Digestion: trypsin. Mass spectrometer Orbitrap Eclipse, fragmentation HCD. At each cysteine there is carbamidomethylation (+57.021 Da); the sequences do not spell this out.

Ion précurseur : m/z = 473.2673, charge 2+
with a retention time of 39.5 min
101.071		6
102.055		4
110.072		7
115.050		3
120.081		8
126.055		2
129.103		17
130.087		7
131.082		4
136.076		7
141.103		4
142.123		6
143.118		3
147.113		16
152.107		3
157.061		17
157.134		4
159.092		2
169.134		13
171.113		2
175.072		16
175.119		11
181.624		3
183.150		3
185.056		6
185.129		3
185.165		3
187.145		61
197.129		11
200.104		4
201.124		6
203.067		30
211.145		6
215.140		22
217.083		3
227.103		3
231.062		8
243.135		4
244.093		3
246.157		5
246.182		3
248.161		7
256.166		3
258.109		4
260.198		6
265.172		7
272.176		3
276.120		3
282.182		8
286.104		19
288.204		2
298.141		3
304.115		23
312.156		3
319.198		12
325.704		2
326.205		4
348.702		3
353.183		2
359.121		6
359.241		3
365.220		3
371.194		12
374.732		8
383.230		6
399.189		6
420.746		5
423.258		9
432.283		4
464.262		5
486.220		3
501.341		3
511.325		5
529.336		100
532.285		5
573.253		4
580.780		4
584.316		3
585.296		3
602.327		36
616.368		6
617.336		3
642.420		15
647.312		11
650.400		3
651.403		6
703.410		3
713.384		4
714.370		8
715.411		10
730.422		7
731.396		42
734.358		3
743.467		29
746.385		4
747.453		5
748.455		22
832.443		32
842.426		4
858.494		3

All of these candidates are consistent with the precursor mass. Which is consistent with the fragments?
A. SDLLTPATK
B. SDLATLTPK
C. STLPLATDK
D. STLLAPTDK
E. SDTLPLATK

E
In terms of matched b and y ions, the counts are 6 for A, 4 for B, 2 for C, 2 for D and 11 for E.

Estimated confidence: almost certain
Peak assignments: 529.34 (y5), 203.07 (b2), 743.47 (y7), 304.12 (b3), 286.10 (b3-H2O), 129.10 (y1-H2O), 147.11 (y1), 175.07 (a2), 642.42 (y6), 319.20 (y3), 282.18 (internal PLA), 130.09 (y1-NH3), 248.16 (y2), 265.17 (y5++), 383.23 (internal PLAT), 399.19 (b4-H2O), 185.06 (b2-H2O), 511.33 (y5-H2O), 464.26 (precursor-H2O++), 420.75 (y8-H2O++), 432.28 (y4), 858.49 (y8), 256.17 (y5-H2O++), 276.12 (a3)